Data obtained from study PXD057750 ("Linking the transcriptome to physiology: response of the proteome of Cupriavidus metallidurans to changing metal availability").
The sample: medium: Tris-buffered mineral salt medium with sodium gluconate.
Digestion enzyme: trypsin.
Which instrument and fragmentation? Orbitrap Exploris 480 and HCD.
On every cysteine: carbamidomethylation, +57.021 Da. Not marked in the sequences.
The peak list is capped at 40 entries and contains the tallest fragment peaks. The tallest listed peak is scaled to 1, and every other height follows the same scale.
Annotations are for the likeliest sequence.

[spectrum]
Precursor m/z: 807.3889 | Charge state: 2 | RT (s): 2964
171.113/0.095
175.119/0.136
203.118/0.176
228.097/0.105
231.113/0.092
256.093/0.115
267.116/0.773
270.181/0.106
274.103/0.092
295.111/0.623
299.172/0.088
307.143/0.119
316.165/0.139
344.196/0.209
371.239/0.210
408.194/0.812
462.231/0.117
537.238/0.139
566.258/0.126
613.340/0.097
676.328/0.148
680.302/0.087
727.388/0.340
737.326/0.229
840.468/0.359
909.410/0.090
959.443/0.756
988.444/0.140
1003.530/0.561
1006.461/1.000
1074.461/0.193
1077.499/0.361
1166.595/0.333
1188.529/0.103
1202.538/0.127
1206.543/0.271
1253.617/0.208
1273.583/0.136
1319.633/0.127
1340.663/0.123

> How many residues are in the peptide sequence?
Peptide length = 16 residues.

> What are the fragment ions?
175.12 = y1, 462.23 = y4, 676.33 = y6, 959.44 = y9, 1074.46 = y10, 1202.54 = y11, 171.11 = b2, 270.18 = b3, 299.17 = int. GVAA

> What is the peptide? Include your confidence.
IGVAAQDPADVDAESR
Match probability: 98%
Apparently also in the isolation window: M[Oxidation]FIEAPTAGNSATCK, 2+, precursor 807.37. Ions: 295.11 = b2, 307.14 = y2, 408.19 = b3, 537.24 = b4, 566.26 = y5, 680.30 = y6, 737.33 = y7, 909.41 = y9, 1006.46 = y10, 1077.50 = y11, 1206.54 = b12, 1319.63 = y13